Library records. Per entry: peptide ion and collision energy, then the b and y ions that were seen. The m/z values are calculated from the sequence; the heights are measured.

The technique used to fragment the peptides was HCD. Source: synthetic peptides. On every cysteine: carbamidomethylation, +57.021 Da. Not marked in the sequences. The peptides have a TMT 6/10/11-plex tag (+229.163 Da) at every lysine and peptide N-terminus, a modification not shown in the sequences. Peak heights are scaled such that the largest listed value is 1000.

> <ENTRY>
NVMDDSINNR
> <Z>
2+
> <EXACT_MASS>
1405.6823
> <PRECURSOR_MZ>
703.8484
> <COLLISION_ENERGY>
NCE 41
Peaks
m=175.119 i=450 "y1", m=289.162 i=120 "y2", m=344.213 i=740 "b1",
m=403.205 i=90 "y3", m=443.282 i=430 "b2", m=516.289 i=60 "y4",
m=574.322 i=210 "b3", m=603.321 i=1000 "y5", m=689.349 i=300 "b4",
m=718.348 i=440 "y6", m=804.376 i=640 "b5", m=833.375 i=80 "y7",
m=891.408 i=390 "b6", m=964.415 i=120 "y8", m=1004.492 i=40 "b7",
m=1063.484 i=90 "y9", m=1118.535 i=30 "b8"

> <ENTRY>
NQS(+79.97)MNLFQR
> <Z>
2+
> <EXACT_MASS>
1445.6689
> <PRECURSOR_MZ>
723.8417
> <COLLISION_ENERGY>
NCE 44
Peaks
m=175.119 i=1000 "y1", m=303.178 i=170 "y2", m=344.213 i=640 "b1",
m=450.246 i=180 "y3", m=472.272 i=310 "b2", m=563.330 i=130 "y4",
m=677.373 i=70 "y5", m=808.413 i=120 "y6"

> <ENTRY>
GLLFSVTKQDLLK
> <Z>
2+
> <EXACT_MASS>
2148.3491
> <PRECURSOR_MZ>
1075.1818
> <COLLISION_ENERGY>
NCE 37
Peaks
m=287.192 i=103 "b1", m=376.276 i=1000 "y1", m=400.276 i=586 "b2",
m=489.360 i=241 "y2", m=513.360 i=517 "b3", m=602.444 i=965 "y3",
m=652.421 i=103 "y7^2", m=660.428 i=414 "b4", m=717.471 i=138 "y4",
m=745.471 i=172 "y9^2", m=747.460 i=448 "b5", m=774.464 i=759 "b10^2",
m=819.006 i=138 "y10^2", m=831.006 i=241 "b11^2", m=845.529 i=310 "y5",
m=846.529 i=310 "b6", m=875.548 i=172 "y11^2", m=887.548 i=310 "b12^2",
m=932.090 i=207 "y12^2", m=947.576 i=138 "b7", m=1202.787 i=241 "y6",
m=1303.835 i=517 "y7", m=1304.834 i=276 "b8", m=1402.903 i=138 "y8",
m=1432.893 i=207 "b9", m=1489.935 i=483 "y9", m=1547.920 i=931 "b10",
m=1637.004 i=345 "y10", m=1661.004 i=207 "b11", m=1774.088 i=241 "b12"

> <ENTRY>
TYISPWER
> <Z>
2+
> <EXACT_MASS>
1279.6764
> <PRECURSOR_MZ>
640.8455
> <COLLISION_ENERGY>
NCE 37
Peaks
m=175.119 i=1000 "y1", m=304.162 i=60 "y2", m=331.218 i=370 "b1",
m=490.241 i=30 "y3", m=494.281 i=580 "b2", m=587.294 i=220 "y4",
m=607.365 i=560 "b3", m=674.326 i=240 "y5", m=694.397 i=890 "b4",
m=787.410 i=180 "y6", m=950.473 i=360 "y7", m=977.529 i=140 "b6",
m=1106.572 i=230 "b7"

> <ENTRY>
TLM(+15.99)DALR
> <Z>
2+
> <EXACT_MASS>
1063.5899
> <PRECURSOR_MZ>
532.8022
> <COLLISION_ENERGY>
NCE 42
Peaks
m=175.119 i=1000 "y1", m=288.203 i=40 "y2", m=331.218 i=240 "b1",
m=359.240 i=920 "y3", m=444.302 i=200 "b2", m=474.267 i=50 "y4",
m=591.337 i=20 "b3", m=706.364 i=130 "b4", m=734.387 i=10 "y6",
m=777.401 i=40 "b5"

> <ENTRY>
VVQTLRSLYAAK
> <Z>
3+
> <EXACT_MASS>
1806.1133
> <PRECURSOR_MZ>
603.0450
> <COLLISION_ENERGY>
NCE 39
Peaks
m=329.239 i=674 "b1", m=376.276 i=652 "y1", m=428.307 i=326 "b2",
m=447.313 i=717 "y2", m=463.803 i=565 "b6^2", m=507.319 i=130 "b7^2",
m=518.350 i=1000 "y3", m=556.366 i=370 "b3", m=563.861 i=109 "b8^2",
m=575.861 i=130 "y8^2", m=626.385 i=109 "y9^2", m=645.393 i=174 "b9^2",
m=657.413 i=435 "b4", m=680.911 i=152 "b10^2", m=681.413 i=848 "y4",
m=690.414 i=239 "y10^2", m=716.430 i=196 "b11^2", m=739.948 i=652 "y11^2",
m=770.497 i=196 "b5", m=794.497 i=196 "y5", m=881.529 i=326 "y6"

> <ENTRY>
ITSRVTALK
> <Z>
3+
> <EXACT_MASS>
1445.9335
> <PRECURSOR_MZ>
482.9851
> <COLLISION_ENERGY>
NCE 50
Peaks
m=343.254 i=610 "b1", m=344.221 i=140 "b4^2", m=376.276 i=1000 "y1",
m=444.302 i=440 "b2", m=479.798 i=30 "b7^2", m=489.360 i=400 "y2",
m=502.327 i=30 "y7^2", m=531.334 i=200 "b3", m=552.851 i=30 "y8^2",
m=560.397 i=230 "y3", m=661.445 i=200 "y4", m=760.513 i=40 "y5",
m=887.551 i=40 "b6"

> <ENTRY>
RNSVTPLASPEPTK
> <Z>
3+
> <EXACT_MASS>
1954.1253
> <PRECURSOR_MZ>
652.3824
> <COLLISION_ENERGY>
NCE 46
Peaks
m=193.639 i=20 "b1^2", m=239.165 i=10 "y2^2", m=250.661 i=40 "b2^2",
m=287.692 i=90 "y3^2", m=294.177 i=220 "b3^2", m=343.711 i=60 "b4^2",
m=376.276 i=520 "y1", m=386.271 i=80 "b1", m=394.235 i=160 "b5^2",
m=442.761 i=190 "b6^2", m=477.323 i=480 "y2", m=499.303 i=220 "b7^2",
m=500.314 i=30 "b2", m=534.822 i=70 "b8^2", m=574.376 i=1000 "y3",
m=578.338 i=10 "b9^2", m=587.346 i=80 "b3", m=686.415 i=80 "b4",
m=703.419 i=90 "y4", m=787.462 i=110 "b5", m=800.472 i=100 "y5",
m=884.515 i=20 "b6", m=887.504 i=30 "y6", m=958.541 i=10 "y7",
m=997.599 i=60 "b7", m=1068.636 i=20 "b8"

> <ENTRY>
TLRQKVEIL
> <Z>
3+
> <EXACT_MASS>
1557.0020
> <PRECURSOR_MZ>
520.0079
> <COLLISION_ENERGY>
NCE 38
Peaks
m=132.102 i=909 "y1", m=245.186 i=819 "y2", m=300.705 i=909 "b3^2",
m=331.218 i=546 "b1", m=364.734 i=273 "b4^2", m=374.229 i=91 "y3",
m=444.302 i=1000 "b2", m=557.861 i=364 "y7^2", m=592.898 i=91 "b6^2",
m=600.403 i=364 "b3", m=614.403 i=546 "y8^2", m=657.419 i=909 "b7^2",
m=713.961 i=182 "b8^2", m=728.462 i=182 "b4", m=830.555 i=273 "y5",
m=958.613 i=273 "y6"

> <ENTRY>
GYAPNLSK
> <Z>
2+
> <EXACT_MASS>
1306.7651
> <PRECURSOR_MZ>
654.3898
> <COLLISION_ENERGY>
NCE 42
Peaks
m=287.192 i=580 "b1", m=376.276 i=350 "y1", m=450.255 i=1000 "b2",
m=463.308 i=470 "y2", m=521.292 i=700 "b3", m=576.392 i=180 "y3",
m=690.435 i=110 "y4", m=732.388 i=240 "b5", m=787.488 i=830 "y5",
m=845.472 i=150 "b6", m=858.525 i=200 "y6", m=932.504 i=60 "b7"

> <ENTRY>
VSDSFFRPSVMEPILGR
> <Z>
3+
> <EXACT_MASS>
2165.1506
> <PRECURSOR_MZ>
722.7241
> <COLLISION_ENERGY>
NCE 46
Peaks
m=175.119 i=930 "y1", m=232.140 i=240 "y2", m=329.239 i=320 "b1",
m=345.224 i=160 "y3", m=416.271 i=130 "b2", m=458.309 i=30 "y4",
m=531.298 i=980 "b3", m=534.787 i=100 "b7^2", m=555.361 i=1000 "y5",
m=618.330 i=700 "b4", m=626.830 i=170 "b9^2", m=676.364 i=230 "b10^2",
m=684.404 i=100 "y6", m=741.884 i=200 "b11^2", m=765.398 i=430 "b5",
m=806.406 i=260 "b12^2", m=815.444 i=200 "y7", m=818.437 i=120 "y14^2",
m=854.932 i=80 "b13^2", m=911.474 i=80 "b14^2", m=912.466 i=170 "b6",
m=914.513 i=120 "y8", m=1001.545 i=120 "y9", m=1068.568 i=20 "b7",
m=1098.598 i=550 "y10"

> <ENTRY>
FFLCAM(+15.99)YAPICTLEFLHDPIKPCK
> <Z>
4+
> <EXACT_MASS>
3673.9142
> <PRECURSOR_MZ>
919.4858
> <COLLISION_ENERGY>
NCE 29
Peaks
m=376.276 i=81 "y1", m=377.239 i=35 "b1", m=484.951 i=47 "y8^3",
m=495.812 i=58 "y4^2", m=524.307 i=58 "b2", m=571.669 i=23 "y10^3",
m=600.881 i=802 "y6^2", m=633.359 i=302 "y3", m=637.391 i=151 "b3",
m=658.394 i=186 "y7^2", m=686.060 i=35 "y13^3", m=726.924 i=337 "y8^2",
m=739.404 i=58 "y14^3", m=783.466 i=140 "y9^2", m=797.422 i=198 "b4",
m=809.450 i=465 "y16^3", m=833.129 i=47 "y17^3", m=857.000 i=174 "y10^2",
m=868.459 i=360 "b5", m=921.521 i=174 "y11^2", m=978.063 i=128 "y12^2",
m=990.617 i=47 "y4", m=1015.494 i=546 "b6", m=1028.587 i=151 "y13^2",
m=1100.556 i=23 "b23^3", m=1108.602 i=314 "y14^2", m=1165.144 i=47 "y15^2",
m=1178.558 i=174 "b7", m=1180.578 i=58 "b17^2", m=1200.754 i=291 "y6",
m=1213.671 i=1000 "y16^2", m=1238.091 i=58 "b18^2", m=1249.189 i=93 "y17^2",
m=1249.595 i=604 "b8", m=1315.781 i=81 "y7", m=1330.721 i=47 "y18^2",
m=1452.840 i=58 "y8", m=1459.732 i=35 "b10"

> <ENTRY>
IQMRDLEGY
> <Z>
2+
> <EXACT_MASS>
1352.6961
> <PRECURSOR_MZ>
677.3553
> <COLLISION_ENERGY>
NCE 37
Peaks
m=182.081 i=431 "y1", m=239.103 i=333 "y2", m=343.254 i=451 "b1",
m=368.145 i=20 "y3", m=379.731 i=196 "b4^2", m=437.244 i=1000 "b5^2",
m=471.313 i=745 "b2", m=493.786 i=98 "b6^2", m=558.308 i=588 "b7^2",
m=586.818 i=177 "b8^2", m=602.353 i=392 "b3", m=752.357 i=137 "y6",
m=758.454 i=39 "b4", m=873.481 i=78 "b5", m=883.398 i=196 "y7",
m=986.565 i=20 "b6", m=1011.456 i=412 "y8", m=1115.608 i=39 "b7"